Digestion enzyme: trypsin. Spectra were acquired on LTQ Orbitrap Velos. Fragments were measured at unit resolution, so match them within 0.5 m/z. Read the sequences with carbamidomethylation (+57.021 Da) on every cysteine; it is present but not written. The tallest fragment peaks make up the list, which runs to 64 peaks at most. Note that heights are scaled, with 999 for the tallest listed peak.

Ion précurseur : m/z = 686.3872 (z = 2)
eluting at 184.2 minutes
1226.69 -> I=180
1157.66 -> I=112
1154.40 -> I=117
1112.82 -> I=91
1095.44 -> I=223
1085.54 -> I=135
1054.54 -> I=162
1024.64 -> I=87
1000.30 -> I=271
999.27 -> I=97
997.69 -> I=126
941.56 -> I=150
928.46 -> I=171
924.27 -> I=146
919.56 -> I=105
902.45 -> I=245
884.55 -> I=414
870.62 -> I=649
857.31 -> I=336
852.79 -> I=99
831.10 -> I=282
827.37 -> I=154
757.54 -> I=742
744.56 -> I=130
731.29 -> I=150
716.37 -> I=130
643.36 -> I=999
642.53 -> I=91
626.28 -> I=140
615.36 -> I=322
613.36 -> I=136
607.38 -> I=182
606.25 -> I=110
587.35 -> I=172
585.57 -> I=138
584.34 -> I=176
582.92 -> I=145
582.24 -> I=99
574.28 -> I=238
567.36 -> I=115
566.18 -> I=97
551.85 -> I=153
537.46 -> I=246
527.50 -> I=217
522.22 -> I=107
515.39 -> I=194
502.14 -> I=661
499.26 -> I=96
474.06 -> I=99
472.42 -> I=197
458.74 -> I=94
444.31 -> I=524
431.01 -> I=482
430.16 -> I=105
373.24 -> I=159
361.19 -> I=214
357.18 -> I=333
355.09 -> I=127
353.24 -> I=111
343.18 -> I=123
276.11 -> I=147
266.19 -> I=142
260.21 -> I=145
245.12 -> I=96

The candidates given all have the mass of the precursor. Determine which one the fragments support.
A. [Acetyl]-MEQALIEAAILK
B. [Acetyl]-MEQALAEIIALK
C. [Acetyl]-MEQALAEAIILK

Answer: A, [Acetyl]-MEQALIEAAILK. The counts of b and y ions that match are 14 for A, 10 for B and 10 for C.

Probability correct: 99%
Fragment annotation:
757.54 y7
502.14 b4
870.62 y8
444.31 y4
431.01 b3
857.31 b7
615.36 b5
515.39 y5
587.35 a5
928.46 b8
373.24 y3
941.56 y9
260.21 y2